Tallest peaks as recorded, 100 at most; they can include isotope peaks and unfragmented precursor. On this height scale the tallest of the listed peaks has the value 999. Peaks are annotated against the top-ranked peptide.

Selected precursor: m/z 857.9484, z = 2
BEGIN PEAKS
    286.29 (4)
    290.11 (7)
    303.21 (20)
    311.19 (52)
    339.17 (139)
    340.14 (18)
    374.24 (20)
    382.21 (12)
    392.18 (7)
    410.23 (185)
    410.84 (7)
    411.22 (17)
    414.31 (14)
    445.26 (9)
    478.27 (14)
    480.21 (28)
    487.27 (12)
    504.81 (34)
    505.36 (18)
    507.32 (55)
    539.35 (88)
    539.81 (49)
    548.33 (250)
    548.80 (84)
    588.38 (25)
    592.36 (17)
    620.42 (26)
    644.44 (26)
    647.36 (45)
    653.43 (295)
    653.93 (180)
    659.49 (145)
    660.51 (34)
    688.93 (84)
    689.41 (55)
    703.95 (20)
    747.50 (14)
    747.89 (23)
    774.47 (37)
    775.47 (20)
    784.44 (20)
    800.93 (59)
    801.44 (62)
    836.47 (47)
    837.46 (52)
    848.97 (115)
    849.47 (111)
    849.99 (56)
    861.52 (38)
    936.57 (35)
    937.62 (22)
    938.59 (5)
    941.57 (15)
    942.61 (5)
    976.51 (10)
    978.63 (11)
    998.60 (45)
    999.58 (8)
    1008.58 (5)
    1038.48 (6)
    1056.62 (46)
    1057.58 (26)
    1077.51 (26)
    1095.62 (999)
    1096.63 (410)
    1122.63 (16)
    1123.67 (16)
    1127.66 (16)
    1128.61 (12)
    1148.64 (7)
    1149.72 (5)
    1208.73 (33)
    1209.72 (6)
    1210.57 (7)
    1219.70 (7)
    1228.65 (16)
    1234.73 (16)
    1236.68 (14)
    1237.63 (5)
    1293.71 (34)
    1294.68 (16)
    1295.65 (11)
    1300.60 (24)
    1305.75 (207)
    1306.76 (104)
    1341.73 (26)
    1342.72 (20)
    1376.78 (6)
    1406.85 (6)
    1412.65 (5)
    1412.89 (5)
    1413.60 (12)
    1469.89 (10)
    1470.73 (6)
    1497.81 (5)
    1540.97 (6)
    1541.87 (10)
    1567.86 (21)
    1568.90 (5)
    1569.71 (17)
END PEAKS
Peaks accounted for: 374.24 y4; 588.38 y6; 659.49 y7; 774.47 y8; 861.52 y9; 998.60 y10; 1095.62 y11; 548.33 y11^2+; 1208.73 y12; 1305.75 y13; 653.43 y13^2+; 688.93 y14^2+; 339.17 b3; 410.23 b4; 507.32 b5; 620.42 b6; 1056.62 b10; 1341.73 b13; 1077.51 y11-H2O; 539.35 y11-H2O^2+; 644.44 y13-H2O^2+; 836.47 b8-H2O; 837.46 b8-NH3; 311.19 a3; 689.41 a7; 848.97 prec-H2O^2+; 660.51 y7 iso1; 775.47 y8 iso1; 999.58 y10 iso1; 1057.58 b10 iso1; 1096.63 y11 iso1; 1209.72 y12 iso1; 1306.76 y13 iso1; 1342.72 b13 iso1
Peptide call: [Gln->pyro-Glu]-QNLAPLPHSDATIAGAR, 0.99
Modified residues: cyclisation to pyroglutamate on the N-terminus
Share of listed intensity explained: 73%
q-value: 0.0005
Protein: Transketolase (BAE27_14770, A0A1E7YWH2)
Position in protein: 523-539
Residues the ladder does not order: Q1-L3, T12-I13, A14-R17

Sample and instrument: The material is from Acidithiobacillus caldus. Recorded for this sample: material: planktonic cells. Enzyme used for proteolysis: trypsin. Analysis was carried out on LTQ Orbitrap Elite. Fragment tolerance: 0.5 m/z.